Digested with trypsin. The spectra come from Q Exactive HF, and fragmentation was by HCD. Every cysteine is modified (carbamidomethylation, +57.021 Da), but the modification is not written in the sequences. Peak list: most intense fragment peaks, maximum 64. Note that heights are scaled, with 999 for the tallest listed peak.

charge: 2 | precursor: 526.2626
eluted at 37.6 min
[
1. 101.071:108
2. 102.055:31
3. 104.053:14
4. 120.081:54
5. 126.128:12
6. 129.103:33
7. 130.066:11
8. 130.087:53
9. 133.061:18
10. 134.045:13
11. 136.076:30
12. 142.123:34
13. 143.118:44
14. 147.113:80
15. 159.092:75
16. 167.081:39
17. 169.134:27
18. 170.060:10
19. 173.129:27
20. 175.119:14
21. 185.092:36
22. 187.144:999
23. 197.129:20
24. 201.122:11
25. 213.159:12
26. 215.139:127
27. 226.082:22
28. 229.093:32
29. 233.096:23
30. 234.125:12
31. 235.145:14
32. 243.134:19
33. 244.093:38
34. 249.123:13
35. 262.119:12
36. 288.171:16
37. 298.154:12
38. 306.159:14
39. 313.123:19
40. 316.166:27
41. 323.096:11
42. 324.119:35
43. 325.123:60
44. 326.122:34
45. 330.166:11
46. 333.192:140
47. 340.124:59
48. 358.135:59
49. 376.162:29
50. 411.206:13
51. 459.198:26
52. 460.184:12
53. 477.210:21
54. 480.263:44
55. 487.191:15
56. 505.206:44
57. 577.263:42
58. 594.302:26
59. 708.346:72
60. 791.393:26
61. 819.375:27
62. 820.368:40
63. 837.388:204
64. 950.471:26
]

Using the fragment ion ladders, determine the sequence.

A neutral mass of 1050.511 Da follows from the precursor at m/z 526.2626 with charge 2+.

y series (read from the C-terminus; start 19.018, water plus a proton):
y1 147.113: +128.095 = K
y2 333.192: +186.079 = W
y3 480.263: +147.071 = F
y4 594.302: +114.039 = N
y5 708.346: +114.044 = N
y6 837.388: +129.042 = E
y7 950.471: +113.083 = L/I
From the final y ion to the whole peptide (MH+): 101.05 = T

The matching peptide is TLENNFWK; 1050.513 Da is its calculated mass. The mass differences alone cannot distinguish L from I.

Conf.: 99%
Peak assignments:
| m/z | ion |
|---|---|
| 102.06 | immonium E |
| 120.08 | immonium F |
| 129.10 | y1-H2O |
| 130.09 | y1-NH3 |
| 147.11 | y1 |
| 159.09 | immonium W |
| 187.14 | a2 |
| 197.13 | b2-H2O |
| 215.14 | b2 |
| 226.08 | internal-EN-H2O |
| 229.09 | internal-NN |
| 234.13 | internal-NF-CO |
| 243.13 | internal-LE |
| 244.09 | internal-EN |
| 262.12 | internal-NF |
| 316.17 | y2-NH3 |
| 333.19 | y2 |
| 340.12 | internal-ENN-H2O |
| 358.14 | internal-ENN |
| 376.16 | internal-NNF |
| 480.26 | y3 |
| 505.21 | internal-ENNF |
| 594.30 | y4 |
| 708.35 | y5 |
| 819.38 | y6-H2O |
| 820.37 | y6-NH3 |
| 837.39 | y6 |
| 950.47 | y7 |